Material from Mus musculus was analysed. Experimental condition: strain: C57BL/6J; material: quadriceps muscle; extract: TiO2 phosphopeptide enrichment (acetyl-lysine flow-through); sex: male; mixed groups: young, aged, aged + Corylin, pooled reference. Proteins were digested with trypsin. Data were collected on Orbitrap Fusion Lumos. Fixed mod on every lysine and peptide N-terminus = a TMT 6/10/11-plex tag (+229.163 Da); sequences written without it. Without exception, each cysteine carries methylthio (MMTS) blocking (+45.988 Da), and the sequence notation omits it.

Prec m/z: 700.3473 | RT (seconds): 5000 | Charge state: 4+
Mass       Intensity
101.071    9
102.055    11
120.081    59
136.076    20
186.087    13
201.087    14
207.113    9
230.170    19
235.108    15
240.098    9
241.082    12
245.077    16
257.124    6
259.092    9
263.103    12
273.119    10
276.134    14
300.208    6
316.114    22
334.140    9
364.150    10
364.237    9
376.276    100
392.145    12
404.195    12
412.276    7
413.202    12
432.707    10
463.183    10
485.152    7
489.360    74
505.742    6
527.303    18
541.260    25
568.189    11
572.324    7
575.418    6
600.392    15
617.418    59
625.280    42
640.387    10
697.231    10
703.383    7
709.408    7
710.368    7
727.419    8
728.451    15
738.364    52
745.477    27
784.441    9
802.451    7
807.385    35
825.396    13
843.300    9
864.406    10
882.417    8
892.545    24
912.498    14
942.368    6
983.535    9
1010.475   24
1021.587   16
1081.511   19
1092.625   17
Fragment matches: 376.276 = y1 | 489.360 = y2 | 617.418 = y3 | 745.477 = y4 | 892.545 = y5 | 1021.587 = y6 | 1092.625 = y7 | 625.280 = b3 | 738.364 = b4 | 825.396 = b5 | 882.417 = b6 | 1010.475 = b7 | 1081.511 = b8 | 600.392 = y3-17 | 728.451 = y4-17 | 412.276 = b2-98 | 527.303 = b3-98 | 640.387 = b4-98 | 727.419 = b5-98 | 807.385 = b5-18 | 784.441 = b6-98 | 864.406 = b6-18 | 912.498 = b7-98 | 983.535 = b8-98 | 710.368 = a4 | 186.087 = GQ internal | 201.087 = EA internal | 207.113 = AY-28 internal | 235.108 = AY internal | 245.077 = DE internal | 257.124 = QQ internal | 263.103 = FD internal | 273.119 = SGQ internal | 276.134 = FQ internal | 316.114 = DEA internal | 334.140 = AFD internal | 364.150 = EAY internal | 392.145 = FDE internal | 404.195 = FQQ internal | 463.183 = AFDE internal | 101.071 = immonium Q | 102.055 = immonium E | 120.081 = immonium F | 136.076 = immonium Y | 230.170 = intact tag
Putative peptide: S[Phospho]LDLSGQAFDEAYAEFQQLK, very strong
Modified residues: phosphorylation on S1 | Molecular formula: C117[13C]8H191N26[15N]2O42P | Calculated mass: 2797.3617 Da | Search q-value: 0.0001 | From protein: Myomesin 2 (Myom2, Q14BI5) | Species: Mus musculus